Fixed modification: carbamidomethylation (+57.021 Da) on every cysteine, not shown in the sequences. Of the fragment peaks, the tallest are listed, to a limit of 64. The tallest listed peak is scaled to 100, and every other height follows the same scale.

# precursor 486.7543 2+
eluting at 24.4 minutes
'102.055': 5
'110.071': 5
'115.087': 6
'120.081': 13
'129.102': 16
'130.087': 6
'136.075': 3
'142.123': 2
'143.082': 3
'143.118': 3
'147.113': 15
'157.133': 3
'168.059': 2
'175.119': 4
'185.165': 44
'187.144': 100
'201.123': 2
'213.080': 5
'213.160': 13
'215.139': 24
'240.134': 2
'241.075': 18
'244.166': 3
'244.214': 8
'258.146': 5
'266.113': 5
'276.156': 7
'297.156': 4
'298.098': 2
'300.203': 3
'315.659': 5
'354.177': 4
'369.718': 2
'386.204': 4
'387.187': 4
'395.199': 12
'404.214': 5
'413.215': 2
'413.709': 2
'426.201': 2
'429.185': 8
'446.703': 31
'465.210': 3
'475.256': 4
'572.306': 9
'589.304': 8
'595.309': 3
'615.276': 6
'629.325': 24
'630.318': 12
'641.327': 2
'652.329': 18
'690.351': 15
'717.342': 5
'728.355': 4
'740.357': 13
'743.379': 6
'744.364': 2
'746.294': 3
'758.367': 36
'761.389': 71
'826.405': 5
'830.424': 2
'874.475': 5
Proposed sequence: TLEGPAQEK (prob. 99%)
Modifications: none | Molecular formula: C41H69N11O16 | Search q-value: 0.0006 | Taxon: Entamoeba histolytica | Stretches of unproven order: T1-L2
Explained peaks: 102.055 -> immonium E; 129.102 -> y1-H2O; 130.087 -> y1-NH3; 147.113 -> y1; 187.144 -> a2; 215.139 -> b2; 258.146 -> y2-H2O; 276.156 -> y2; 297.156 -> internal PAQ; 354.177 -> internal GPAQ; 386.204 -> y3-H2O; 387.187 -> y3-NH3; 404.214 -> y3; 426.201 -> internal PAQE; 475.256 -> y4; 572.306 -> y5; 629.325 -> y6; 740.357 -> y7-H2O; 758.367 -> y7
Probable second peptide in the scan: VIATNSNVR, charge 2, m/z 487.28; its peaks: 175.119 -> y1; 213.160 -> b2; 589.304 -> y5; 690.351 -> y6; 761.389 -> y7; 874.475 -> y8

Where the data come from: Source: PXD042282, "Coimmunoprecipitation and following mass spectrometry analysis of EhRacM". Taxon: Entamoeba histolytica HM-1:IMSS. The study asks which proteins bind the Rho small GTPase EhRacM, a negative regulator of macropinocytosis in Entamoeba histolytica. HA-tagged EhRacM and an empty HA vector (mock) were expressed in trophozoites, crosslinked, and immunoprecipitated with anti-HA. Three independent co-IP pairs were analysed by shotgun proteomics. Enzymatic digestion was performed using trypsin. Acquisition instrument: Orbitrap Fusion Lumos.